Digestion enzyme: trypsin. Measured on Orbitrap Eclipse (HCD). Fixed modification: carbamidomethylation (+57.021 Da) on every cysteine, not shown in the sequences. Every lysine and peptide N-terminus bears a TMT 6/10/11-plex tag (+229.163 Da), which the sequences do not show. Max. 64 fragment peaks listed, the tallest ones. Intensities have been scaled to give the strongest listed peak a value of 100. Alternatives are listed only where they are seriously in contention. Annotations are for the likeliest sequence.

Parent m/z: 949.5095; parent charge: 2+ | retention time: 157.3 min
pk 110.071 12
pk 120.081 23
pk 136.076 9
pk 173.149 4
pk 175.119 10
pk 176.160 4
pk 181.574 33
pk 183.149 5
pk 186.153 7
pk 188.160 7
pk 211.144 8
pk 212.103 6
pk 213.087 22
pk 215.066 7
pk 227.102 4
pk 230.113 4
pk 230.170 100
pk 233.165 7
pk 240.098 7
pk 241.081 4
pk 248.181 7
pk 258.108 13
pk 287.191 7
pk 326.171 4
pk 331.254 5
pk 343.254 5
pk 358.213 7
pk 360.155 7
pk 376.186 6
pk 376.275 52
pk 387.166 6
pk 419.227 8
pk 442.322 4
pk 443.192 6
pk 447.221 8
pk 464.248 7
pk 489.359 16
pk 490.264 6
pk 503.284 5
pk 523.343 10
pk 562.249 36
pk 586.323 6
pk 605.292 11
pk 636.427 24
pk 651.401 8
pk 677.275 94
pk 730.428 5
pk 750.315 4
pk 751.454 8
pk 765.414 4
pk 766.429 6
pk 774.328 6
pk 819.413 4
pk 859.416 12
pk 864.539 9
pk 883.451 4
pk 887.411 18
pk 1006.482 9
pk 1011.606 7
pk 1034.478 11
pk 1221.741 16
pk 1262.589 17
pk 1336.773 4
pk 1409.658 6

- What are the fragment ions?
  * 230.170 = tag ion
* 677.275 = b4
* 376.275 = y1
* 562.249 = b3
* 636.427 = y3
* 120.081 = imm F
* 213.087 = DP internal
* 887.411 = b6
* 1262.589 = b9
* 1221.741 = y8
* 489.359 = y2
* 859.416 = a6
* 1034.478 = b7
* 1006.482 = a7
* 864.539 = y5
* 751.454 = y4
* 211.144 = PL internal
* 419.227 = a2
* 447.221 = b2
* 1011.606 = y6
* 358.213 = PLF internal
* 287.191 = b1
* 376.186 = FLD internal
* 774.328 = b5
* 586.323 = PLFLD internal
* 1409.658 = b10
* 183.149 = PL-CO internal
* 326.171 = DPL internal
* 1336.773 = y9

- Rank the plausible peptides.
  1. GCDDPLFLDFLK - 99%